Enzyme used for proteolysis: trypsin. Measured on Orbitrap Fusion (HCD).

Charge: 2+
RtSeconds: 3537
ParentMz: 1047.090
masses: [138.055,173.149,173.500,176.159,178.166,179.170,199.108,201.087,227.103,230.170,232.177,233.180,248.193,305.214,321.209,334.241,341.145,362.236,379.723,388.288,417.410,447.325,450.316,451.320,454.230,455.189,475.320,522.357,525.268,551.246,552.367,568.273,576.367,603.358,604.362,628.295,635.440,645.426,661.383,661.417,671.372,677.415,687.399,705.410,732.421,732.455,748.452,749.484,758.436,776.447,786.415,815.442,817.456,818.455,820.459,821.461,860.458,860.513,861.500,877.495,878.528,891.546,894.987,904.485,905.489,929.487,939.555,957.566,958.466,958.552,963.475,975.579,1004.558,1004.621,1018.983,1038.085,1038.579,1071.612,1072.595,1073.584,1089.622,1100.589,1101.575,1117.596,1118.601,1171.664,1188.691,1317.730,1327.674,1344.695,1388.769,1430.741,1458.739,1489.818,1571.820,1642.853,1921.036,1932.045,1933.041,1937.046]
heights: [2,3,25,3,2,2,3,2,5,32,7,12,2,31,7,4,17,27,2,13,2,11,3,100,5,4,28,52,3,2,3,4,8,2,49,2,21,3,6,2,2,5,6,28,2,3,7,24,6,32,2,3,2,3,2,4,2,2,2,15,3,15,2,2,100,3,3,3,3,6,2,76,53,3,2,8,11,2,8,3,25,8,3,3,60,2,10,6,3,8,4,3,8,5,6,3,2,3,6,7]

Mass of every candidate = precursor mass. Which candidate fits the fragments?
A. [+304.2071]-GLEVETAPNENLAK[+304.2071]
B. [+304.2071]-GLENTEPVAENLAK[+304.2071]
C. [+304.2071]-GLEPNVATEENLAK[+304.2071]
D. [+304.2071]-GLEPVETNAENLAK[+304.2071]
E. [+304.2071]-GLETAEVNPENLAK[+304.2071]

E
A count of matched b and y ions gives 15 for A, 13 for B, 14 for C, 13 for D and 23 for E.

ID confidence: 99%
Identified fragments: 905.489 b6; 451.320 y1; 975.579 y6; 1118.601 b8; 1004.558 b7; 522.357 y2; 604.362 b3; 776.447 b5; 305.214 intact tag; 705.410 b4; 475.320 b2; 362.236 b1; 1089.622 y7; 749.484 y4; 635.440 y3; 341.145 int(NPE); 877.495 a6; 1038.579 parent-17(2+); 447.325 a2; 1188.691 y8; 1100.589 b8-18; 1458.739 b11; 1344.695 b10; 1072.595 y7-17; 1038.085 parent-18(2+); 576.367 a3; 748.452 a5; 687.399 b4-18; 1571.820 b12; 758.436 b5-18; 1317.730 y9; 958.552 y6-17; 227.103 int(PE); 454.230 int(PENL); 677.415 a4; 1489.818 y11; 334.241 a1; 1388.769 y10; 455.189 int(NPEN); 1327.674 b10-17; 1642.853 b13; 732.455 y4-17; 957.566 y6-18; 878.528 y5; 1101.575 b8-17; 199.108 int(PE-28); 1430.741 a11; 525.268 int(PENLA); 861.500 y5-17; 1071.612 y7-18; 860.513 y5-18; 1171.664 y8-17; 201.087 int(AE)